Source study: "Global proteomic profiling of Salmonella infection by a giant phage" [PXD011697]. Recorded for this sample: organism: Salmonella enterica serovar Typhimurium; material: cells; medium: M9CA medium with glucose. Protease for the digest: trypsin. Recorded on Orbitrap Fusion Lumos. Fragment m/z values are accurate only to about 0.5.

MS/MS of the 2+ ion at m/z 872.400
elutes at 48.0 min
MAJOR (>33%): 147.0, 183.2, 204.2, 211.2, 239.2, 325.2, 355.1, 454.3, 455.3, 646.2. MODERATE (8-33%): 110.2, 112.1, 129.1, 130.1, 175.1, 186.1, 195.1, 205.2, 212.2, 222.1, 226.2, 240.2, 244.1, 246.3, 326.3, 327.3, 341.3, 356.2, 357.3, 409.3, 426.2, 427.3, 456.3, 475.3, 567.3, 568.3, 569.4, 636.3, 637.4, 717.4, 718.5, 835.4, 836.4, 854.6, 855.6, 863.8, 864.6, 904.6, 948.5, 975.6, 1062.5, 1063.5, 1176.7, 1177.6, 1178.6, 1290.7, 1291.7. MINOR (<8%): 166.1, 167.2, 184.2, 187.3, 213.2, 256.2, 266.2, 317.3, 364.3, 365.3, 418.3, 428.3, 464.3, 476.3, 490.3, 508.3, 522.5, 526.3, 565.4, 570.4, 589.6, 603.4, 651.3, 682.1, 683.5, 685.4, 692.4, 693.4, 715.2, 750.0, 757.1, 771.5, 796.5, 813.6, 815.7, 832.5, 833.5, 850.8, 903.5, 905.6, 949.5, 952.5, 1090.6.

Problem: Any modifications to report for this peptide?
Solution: Yes, it carries trioxidation on C14.

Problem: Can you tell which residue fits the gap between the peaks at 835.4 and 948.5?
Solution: The residue matching the gap of 113.1 is leucine or isoleucine (L/I), residue mass 113.1.

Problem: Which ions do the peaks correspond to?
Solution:
110.2,imm. H
129.1,y1-H2O
147.0,y1
186.1,y2-H2O
204.2,y2
211.2,a2
239.2,b2
355.1,y3
356.2,y3 isotope
409.3,b4-H2O
454.3,y4
508.3,b5-H2O
526.3,b5
565.4,b6-H2O
569.4,y5
570.4,y5 isotope
646.2,b12++
692.4,a7
796.5,y7
835.4,b8
948.5,b9
1062.5,b10
1290.7,b12

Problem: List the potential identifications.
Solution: THSTVGHDLNLDVC[Trioxidation]GK
Probability correct: 0.90